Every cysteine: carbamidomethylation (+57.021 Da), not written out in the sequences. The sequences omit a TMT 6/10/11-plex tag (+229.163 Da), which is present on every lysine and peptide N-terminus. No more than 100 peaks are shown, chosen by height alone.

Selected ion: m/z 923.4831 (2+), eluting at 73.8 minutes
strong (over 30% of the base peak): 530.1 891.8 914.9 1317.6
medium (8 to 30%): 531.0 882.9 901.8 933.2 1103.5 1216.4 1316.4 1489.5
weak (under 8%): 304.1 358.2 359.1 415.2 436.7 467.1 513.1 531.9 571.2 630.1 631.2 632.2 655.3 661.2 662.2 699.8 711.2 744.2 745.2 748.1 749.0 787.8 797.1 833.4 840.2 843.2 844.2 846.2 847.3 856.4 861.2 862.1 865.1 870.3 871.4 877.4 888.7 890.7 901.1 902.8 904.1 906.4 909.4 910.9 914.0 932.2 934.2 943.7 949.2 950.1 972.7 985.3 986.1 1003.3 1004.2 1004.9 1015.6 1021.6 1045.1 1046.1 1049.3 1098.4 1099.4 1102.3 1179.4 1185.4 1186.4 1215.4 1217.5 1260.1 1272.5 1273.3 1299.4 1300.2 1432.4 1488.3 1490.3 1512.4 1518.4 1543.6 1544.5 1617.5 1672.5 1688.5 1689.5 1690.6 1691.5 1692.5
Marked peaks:
mz,ion
304.1,y2 +ER
631.2,y5 +TPE
744.2,y6 +L
1185.4,y11
358.2,b1 +Q
661.2,b4 +GDM
748.1,b5 +S
861.2,b6 +L
932.2,b7 +A
1003.3,b8 +A
1102.3,b9 +V
1215.4,b10 +L
530.1,y4 or b3
1316.4,y12 or b11
632.2,y5 isotope
662.2,b4 isotope
862.1,b6 isotope
Best hit: QGDMSLAAVLTPEER
Certainty: 99%
Modified residues: only the fixed ones; Intensity explained: 18%; Bond coverage: 9 of 14; From protein: EPM2A-interacting protein 1 (Epm2aip1, Q8VEH5); Location: 83-97; Taxon: Mus musculus; Measured neutral mass: 1844.952 Da; Order not shown by the fragments: G2-M4, T11-E13, E14-R15

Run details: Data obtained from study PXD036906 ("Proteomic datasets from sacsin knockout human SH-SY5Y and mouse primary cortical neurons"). The biological material was derived from Mus musculus. The proteins were cleaved with trypsin. Tandem mass spectra were obtained by CID. Fragment tolerance: 0.5 m/z.